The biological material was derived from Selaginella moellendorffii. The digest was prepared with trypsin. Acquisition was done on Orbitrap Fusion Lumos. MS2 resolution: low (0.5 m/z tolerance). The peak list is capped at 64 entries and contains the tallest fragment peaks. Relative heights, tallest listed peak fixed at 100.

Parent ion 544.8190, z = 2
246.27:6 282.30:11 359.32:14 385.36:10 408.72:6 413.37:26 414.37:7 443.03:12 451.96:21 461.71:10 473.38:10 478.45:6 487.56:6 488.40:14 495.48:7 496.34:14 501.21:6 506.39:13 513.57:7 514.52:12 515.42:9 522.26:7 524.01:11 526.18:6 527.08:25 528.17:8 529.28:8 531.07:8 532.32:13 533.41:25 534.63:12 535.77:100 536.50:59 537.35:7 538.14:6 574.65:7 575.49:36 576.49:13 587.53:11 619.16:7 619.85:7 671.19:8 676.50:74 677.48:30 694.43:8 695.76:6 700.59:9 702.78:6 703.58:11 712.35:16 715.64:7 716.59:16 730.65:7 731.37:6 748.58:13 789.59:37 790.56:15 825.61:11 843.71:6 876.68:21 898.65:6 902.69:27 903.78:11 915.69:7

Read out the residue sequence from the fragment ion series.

Since the precursor at m/z 544.8190 has charge 2+, its neutral mass is 1087.623 Da.

y-ion series, C-terminus onward, starting at 19.018 (water plus a proton):
y2 246.27: +227.25 = a gap that may be A + R, or K/Q + V, or L/I + N (this step gives no order)
y3 359.32: +113.05 = L/I
y4 488.40: +129.08 = E
y5 575.49: +87.09 = S
y6 676.50: +101.01 = T
y7 789.59: +113.09 = L/I
y8 902.69: +113.10 = L/I
Whole peptide (MH+) minus the last y ion: 185.94 = a gap that may be W, or A + D, or E + G, or S + V (this step gives no order)

The b series is read from the N-terminus and starts from a proton (1.007):
b? 413.37: +412.36 = a stretch of undetermined residues
b? 514.52: +101.15 = T
b? 730.65: +216.13 = a gap that may be C + L/I, or D + T, or E + S (this step gives no order)
b? 843.71: +113.06 = L/I
From the last b ion to the whole peptide (MH+ - H2O): 226.91 = a gap that may be A + R, or K/Q + V, or L/I + N (this step gives no order)

These singly charged ions give only part of the sequence: <185.94>LLTSEL<227.25>. L = Leu or Ile.

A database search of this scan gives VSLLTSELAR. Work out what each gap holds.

The gap of 185.94 is VS, calculated 186.100.
The gap of 227.25 is AR, calculated 227.138.
Whole peptide: calculated 1087.624 Da, measured 1087.623.

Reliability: almost certain
Peaks accounted for: 246.27 (y2), 282.30 (b3-H2O), 359.32 (y3), 385.36 (a4), 413.37 (b4), 414.37 (b4 13C), 451.96 (y8++), 488.40 (y4), 495.48 (y9++), 496.34 (b5-H2O), 514.52 (b5), 535.77 (prec-H2O++), 575.49 (y5), 576.49 (y5 13C), 676.50 (y6), 677.48 (y6 13C), 730.65 (b7), 789.59 (y7), 790.56 (y7 13C), 825.61 (b8-H2O), 843.71 (b8), 902.69 (y8), 903.78 (y8 13C)